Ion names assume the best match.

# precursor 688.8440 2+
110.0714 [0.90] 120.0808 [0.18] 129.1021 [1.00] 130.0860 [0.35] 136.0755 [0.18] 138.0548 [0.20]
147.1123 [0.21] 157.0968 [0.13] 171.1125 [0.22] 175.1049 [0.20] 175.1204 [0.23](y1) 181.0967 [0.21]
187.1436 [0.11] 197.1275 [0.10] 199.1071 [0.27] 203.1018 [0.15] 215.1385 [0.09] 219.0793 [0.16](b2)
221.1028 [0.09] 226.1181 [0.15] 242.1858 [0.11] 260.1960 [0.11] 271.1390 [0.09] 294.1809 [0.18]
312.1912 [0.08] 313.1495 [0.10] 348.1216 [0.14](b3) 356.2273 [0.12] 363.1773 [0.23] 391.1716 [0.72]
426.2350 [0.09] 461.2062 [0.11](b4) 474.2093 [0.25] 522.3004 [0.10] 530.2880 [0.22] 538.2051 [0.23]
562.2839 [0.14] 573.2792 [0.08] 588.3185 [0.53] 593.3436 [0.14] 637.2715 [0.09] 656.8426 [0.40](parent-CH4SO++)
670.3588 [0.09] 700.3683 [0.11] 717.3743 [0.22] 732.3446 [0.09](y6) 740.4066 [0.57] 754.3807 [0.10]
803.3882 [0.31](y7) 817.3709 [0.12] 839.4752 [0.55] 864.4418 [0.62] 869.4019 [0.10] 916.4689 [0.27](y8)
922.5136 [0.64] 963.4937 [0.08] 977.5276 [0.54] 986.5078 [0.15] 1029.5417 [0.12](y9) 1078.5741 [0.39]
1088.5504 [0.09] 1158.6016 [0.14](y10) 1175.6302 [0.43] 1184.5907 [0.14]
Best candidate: AM[+15.9949]ELIAELEGER (90%)
Modified residues: oxidation on M2 | Formula: C57H97N15O22S | Theoretical neutral mass: 1375.6653 Da | Precursor error: +5.9 ppm | Matched intensity: 13% | Bond coverage: 6 of 11 | Protein match: Anthranilate synthase component 1 (TRP2, P00899) | Location: 416-427 | Species: Saccharomyces cerevisiae | Residues whose order the peaks leave open: A1-M2, E7-E11

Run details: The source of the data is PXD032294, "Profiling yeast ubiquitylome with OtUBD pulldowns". This sample is of Saccharomyces cerevisiae origin. Conditions of this sample: material: whole cell lysate, affinity pulldown eluate; medium: YPD; time: mid-exponential phase. Proteins were digested with trypsin. Instrument: Q Exactive.